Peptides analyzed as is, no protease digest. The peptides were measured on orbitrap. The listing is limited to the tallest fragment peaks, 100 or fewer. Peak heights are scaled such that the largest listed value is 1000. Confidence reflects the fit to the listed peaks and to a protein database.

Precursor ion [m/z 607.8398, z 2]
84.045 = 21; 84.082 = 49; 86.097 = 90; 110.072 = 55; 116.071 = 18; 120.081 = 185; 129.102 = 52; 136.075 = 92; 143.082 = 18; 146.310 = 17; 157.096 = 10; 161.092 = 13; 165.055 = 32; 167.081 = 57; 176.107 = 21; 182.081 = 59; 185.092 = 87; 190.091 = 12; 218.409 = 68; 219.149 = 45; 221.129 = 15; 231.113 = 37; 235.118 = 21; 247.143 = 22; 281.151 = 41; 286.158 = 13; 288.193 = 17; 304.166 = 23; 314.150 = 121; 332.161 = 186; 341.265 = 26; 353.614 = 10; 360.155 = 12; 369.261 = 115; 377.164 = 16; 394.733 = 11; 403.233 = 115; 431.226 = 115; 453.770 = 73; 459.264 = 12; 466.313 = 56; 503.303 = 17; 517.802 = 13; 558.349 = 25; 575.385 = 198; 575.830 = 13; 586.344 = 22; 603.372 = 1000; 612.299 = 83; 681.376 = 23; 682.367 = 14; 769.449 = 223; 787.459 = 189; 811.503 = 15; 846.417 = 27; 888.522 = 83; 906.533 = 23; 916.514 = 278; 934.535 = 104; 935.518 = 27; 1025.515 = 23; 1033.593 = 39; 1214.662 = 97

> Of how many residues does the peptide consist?
10 residues in total.

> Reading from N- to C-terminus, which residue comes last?
Tyrosine, Y.

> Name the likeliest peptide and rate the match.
{"RVLPHPSFVY": "99%"}

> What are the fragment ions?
{"b5": 603.372, "b8-H2O": 916.514, "b7-H2O": 769.449, "b7": 787.459, "internal PSF": 332.161, "F immonium": 120.081, "internal PSF-H2O": 314.150, "internal PSFV": 431.226, "b3": 369.261, "b8": 934.535, "parent": 1214.662, "Y immonium": 136.075, "L/I immonium": 86.097, "internal PS": 185.092, "y5": 612.299, "y1": 182.081, "internal PS-H2O": 167.081, "b4": 466.313, "H immonium": 110.072, "internal FV-CO": 219.149, "y2": 281.151, "b9": 1033.593, "y7": 846.417, "a3": 341.265, "a8": 906.533, "b5-NH3": 586.344, "internal FV": 247.143, "internal PH": 235.118, "internal PS-CO": 157.096}

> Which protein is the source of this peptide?
Jouberin (AHI1, Q8N157), residues 692 to 701.

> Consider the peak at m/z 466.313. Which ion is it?
The annotation at m/z 466.313 is b4, which stands for the first 4 residues (RVLP), charge 1+.